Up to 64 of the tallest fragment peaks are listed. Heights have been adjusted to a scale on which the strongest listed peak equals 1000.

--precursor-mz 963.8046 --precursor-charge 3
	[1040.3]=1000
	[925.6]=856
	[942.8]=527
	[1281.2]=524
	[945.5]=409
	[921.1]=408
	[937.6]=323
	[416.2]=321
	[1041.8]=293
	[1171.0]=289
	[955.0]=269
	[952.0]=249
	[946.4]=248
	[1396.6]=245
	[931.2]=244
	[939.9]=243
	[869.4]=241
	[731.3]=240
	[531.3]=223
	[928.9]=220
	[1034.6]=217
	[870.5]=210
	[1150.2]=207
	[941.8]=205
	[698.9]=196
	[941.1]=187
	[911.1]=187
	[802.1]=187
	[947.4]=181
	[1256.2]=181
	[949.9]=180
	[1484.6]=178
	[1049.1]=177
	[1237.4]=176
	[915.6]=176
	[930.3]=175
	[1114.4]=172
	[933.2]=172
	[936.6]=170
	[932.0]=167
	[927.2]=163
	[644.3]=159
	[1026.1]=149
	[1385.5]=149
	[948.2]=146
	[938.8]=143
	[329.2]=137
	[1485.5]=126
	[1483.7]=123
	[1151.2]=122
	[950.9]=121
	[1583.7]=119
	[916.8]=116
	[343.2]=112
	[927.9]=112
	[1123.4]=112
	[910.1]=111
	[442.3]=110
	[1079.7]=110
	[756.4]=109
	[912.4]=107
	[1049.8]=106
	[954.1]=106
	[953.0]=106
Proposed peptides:
#1 [TMT6plex]-LELGNLGNPQMSQQTSC[Carbamidomethyl]ASLDSPGR (confident, 99%)
Theoretical neutral mass: 2888.3959 Da; Bond coverage: 14 of 24; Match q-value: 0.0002; Protein match: Origin recognition complex subunit 1 (ORC1, Q13415); Taxon: Homo sapiens; Order not fixed by the main ion series: E2-N5, G7-N8, P9-M11, S16-C17, P23-R25
Annotation:
329.2	y3 +PGR
416.2	y4 +S
531.3	y5 +D
644.3	y6 +L
731.3	y7 +S
802.1	y8 +A
1150.2	y11 +TSC[Carbamidomethyl]
925.6	y17²⁺
343.2	b1 +[TMT6plex]-L
756.4	b5
869.4	b6 +L
1040.3	b8 +GN
1396.6	b11 +PQM
1483.7	b12 +S
921.1	b15²⁺ +QQT
1123.4	b19²⁺
1237.4	b21²⁺ +LD
1281.2	b22²⁺ +S
1114.4	b19-H2O²⁺
1171.0	b20-H2O²⁺
1151.2	y11 13C

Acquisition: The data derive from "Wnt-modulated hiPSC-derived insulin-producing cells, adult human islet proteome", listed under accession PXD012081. The sample under study is from Homo sapiens. Sample conditions: run type: fraction series; material: hiPSC-derived pancreatic endocrine cells and adult pancreatic islets (mixed in TMT pool); extract: basic pH reversed-phase peptide fraction. Digestion was done with trypsin. The instrument in this experiment was Orbitrap Fusion; ions were fragmented by CID. MS2 resolution: low (0.5 m/z tolerance).